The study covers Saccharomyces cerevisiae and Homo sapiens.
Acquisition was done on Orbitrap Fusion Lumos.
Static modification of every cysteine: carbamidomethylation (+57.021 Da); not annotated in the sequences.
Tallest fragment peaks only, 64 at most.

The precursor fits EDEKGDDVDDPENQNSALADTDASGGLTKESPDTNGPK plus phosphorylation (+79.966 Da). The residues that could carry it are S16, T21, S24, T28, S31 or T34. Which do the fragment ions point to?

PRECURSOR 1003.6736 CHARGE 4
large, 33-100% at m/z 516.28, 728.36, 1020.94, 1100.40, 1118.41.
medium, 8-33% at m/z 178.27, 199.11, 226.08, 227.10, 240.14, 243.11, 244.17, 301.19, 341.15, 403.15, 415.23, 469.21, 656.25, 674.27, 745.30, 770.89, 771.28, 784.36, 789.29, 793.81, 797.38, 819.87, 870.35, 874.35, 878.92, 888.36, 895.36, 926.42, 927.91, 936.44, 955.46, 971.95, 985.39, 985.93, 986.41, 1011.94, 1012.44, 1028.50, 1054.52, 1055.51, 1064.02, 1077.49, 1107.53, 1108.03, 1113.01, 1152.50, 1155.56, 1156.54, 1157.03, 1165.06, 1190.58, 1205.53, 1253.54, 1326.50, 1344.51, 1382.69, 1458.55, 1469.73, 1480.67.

S31 is the modified position, so the peptide reads EDEKGDDVDDPENQNSALADTDASGGLTKES[Phospho]PDTNGPK. Compatible with y8+ at 895.36 and y10+ at 1152.50: S31. Not compatible: T28. With the modification on S31 there is a fit to y5+ at 516.28 and y7+ at 728.36; with it on T34 there is not. Judged by y8+ at 895.36, y10+ at 1152.50 and y11+ at 1253.54, the fit is to S31 and not to S24.

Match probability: 99%
Fragment ions:
ion	m/z
internal-PE-CO	199.11
internal-PE	227.10
internal-NQ	243.11
y2+	244.17
y3+	301.19
internal-PEN	341.15
internal-ADTD	403.15
y4+	415.23
internal-PENQ	469.21
y5+	516.28
b6-H2O+	656.25
b6+	674.27
y7+	728.36
y16-H3PO4++	770.89
b7-H2O+	771.28
y15++	784.36
b7+	789.29
b14++	793.81
y8-H3PO4+	797.38
y16++	819.87
b8-H2O+	870.35
y18-H3PO4++	878.92
b8+	888.36
y8+	895.36
y9-H3PO4+	926.42
y18++	927.91
y19-H3PO4++	936.44
y20-H3PO4++	971.95
b18++	986.41
y20-H2O++	1011.94
y20-NH3++	1012.44
y20++	1020.94
y21-H3PO4++	1028.50
y10-H3PO4+	1054.52
y10-H3PO4+ 13C	1055.51
y22-H3PO4++	1064.02
y21++	1077.49
b10-H2O+	1100.40
y23-H3PO4++	1107.53
y23-H3PO4++ 13C	1108.03
y22++	1113.01
b10+	1118.41
y10+	1152.50
y11-H3PO4+	1155.56
y11+	1253.54
b12-H2O+	1326.50
b12+	1344.51
y14-H3PO4+	1382.69
b13+	1458.55
y15-H3PO4+	1469.73
y14+	1480.67